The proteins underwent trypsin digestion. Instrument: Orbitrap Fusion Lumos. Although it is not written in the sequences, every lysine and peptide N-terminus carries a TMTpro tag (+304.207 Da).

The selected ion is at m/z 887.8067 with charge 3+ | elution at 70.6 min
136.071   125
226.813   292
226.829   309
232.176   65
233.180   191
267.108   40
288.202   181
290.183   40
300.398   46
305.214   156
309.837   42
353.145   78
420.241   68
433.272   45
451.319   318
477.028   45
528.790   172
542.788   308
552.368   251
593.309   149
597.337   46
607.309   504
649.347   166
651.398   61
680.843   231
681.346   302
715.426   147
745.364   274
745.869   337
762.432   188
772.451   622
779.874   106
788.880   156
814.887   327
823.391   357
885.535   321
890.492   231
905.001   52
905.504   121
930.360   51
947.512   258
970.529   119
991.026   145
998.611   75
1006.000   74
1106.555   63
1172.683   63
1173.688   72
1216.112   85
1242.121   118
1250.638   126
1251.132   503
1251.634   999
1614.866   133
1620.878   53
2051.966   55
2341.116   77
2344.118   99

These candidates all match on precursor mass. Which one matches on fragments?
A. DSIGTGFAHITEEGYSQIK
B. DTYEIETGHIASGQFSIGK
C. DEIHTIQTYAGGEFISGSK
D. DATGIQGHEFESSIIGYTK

Choice D, DATGIQGHEFESSIIGYTK. Series b and y, matched ions: 2 for A, 2 for B, 2 for C and 17 for D.

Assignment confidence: 99%
Annotation:
- 267.108: HE internal
- 305.214: intact tag
- 420.241: b1
- 451.319: y1
- 542.788: b8^2
- 552.368: y2
- 607.309: b9^2
- 649.347: b4
- 680.843: b10^2
- 681.346: b10^2+i
- 715.426: y3
- 745.364: b11^2
- 745.869: b11^2+i
- 762.432: b5
- 772.451: y4
- 779.874: b12-H2O^2
- 788.880: b12^2
- 823.391: b13-H2O^2
- 885.535: y5
- 890.492: b6
- 947.512: b7
- 998.611: y6
- 1172.683: y8
- 1173.688: y8+i